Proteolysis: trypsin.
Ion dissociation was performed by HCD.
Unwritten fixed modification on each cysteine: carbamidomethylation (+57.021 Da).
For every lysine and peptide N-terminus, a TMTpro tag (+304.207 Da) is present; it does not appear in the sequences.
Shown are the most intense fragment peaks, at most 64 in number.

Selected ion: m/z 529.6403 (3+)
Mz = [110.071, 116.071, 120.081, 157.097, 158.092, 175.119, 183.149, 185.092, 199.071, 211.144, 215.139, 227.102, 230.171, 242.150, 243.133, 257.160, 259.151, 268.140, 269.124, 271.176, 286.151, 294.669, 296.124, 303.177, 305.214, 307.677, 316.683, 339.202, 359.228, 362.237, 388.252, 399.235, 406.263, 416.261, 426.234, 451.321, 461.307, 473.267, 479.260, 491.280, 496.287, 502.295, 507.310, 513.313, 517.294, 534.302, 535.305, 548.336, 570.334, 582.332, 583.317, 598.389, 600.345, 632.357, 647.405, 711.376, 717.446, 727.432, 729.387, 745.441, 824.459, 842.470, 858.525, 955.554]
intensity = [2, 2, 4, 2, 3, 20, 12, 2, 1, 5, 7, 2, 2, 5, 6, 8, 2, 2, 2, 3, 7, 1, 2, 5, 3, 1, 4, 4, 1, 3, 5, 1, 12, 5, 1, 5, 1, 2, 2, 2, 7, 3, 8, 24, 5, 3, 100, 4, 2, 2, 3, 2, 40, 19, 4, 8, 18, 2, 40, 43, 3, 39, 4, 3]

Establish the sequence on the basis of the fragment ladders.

A precursor at m/z 529.6403 with charge 3+ means a neutral mass of 1585.899 Da.

y series, reading in from the C-terminus, initial value water plus a proton (19.018):
y1 175.119: +156.101 = R
y2 303.177: +128.058 = Q
y3 416.261: +113.084 = L/I
y4 513.313: +97.052 = P
y5 600.345: +87.032 = S
y6 729.387: +129.042 = E
y7 842.470: +113.083 = L/I
y8 955.554: +113.084 = L/I
The last y ion falls 631.35 short of MH+, which corresponds to residues not identified by this step

With a proton (1.007) as the starting point, the b ladder from the N-terminus reads:
b1 406.263: +405.256 = T with the terminal +304.21
b2 535.305: +129.042 = E
b3 632.357: +97.052 = P
b4 745.441: +113.084 = L/I
b5 858.525: +113.084 = L/I

The matched peptide reads TEPILESPLQR and has a calculated mass of 1585.900 Da. The masses do not tell L from I, so that choice is not read from the ladders.

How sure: 0.99
Explained peaks:
175.119,y1
303.177,y2
416.261,y3
513.313,y4
257.160,y4++
600.345,y5
729.387,y6
842.470,y7
955.554,y8
406.263,b1
535.305,b2
632.357,b3
745.441,b4
858.525,b5
158.092,y1-NH3
286.151,y2-NH3
399.235,y3-NH3
496.287,y4-NH3
582.332,y5-H2O
583.317,y5-NH3
711.376,y6-H2O
824.459,y7-H2O
517.294,b2-H2O
727.432,b4-H2O
507.310,a2
717.446,a4
157.097,internal SP-CO
183.149,internal PI-CO
185.092,internal SP
211.144,internal PI
215.139,internal LE-CO
227.102,internal EP
242.150,internal LQ
243.133,internal LE
339.202,internal PLQ
426.234,internal SPLQ
305.214,tag ion